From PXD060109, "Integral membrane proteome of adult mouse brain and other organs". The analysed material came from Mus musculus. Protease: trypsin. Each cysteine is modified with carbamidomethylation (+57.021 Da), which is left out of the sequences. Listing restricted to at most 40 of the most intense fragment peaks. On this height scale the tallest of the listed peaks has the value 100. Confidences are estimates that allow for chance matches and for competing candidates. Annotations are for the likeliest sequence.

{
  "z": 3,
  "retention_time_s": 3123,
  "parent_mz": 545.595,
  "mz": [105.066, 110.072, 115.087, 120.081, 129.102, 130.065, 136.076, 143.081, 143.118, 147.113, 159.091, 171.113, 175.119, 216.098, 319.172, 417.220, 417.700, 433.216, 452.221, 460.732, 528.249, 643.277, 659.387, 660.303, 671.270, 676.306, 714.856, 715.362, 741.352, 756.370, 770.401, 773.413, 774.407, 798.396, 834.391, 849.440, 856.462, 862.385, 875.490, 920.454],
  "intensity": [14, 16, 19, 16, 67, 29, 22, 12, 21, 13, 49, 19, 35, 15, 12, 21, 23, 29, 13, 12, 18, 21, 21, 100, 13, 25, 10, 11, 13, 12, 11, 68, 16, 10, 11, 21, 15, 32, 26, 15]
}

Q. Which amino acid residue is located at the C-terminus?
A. Arginine (R)

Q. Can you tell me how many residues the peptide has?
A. Length: 13 residues.

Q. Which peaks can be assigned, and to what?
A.
y1: 175.12
y3: 417.22
y5: 660.30
b2: 143.08
b6: 676.31
b7: 862.39
y4-H2O: 528.25
y5-NH3: 643.28
a2: 115.09
a7: 834.39
imm. W: 159.09

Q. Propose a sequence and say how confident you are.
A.
1. AAM[Oxidation]RETWLNENQR (firm, 99%)
Apparently also in the isolation window: VAM[Oxidation]NILNSGR [z=2] - b2 171.11, y3 319.17, y4 433.22, y6 659.39, y8 920.45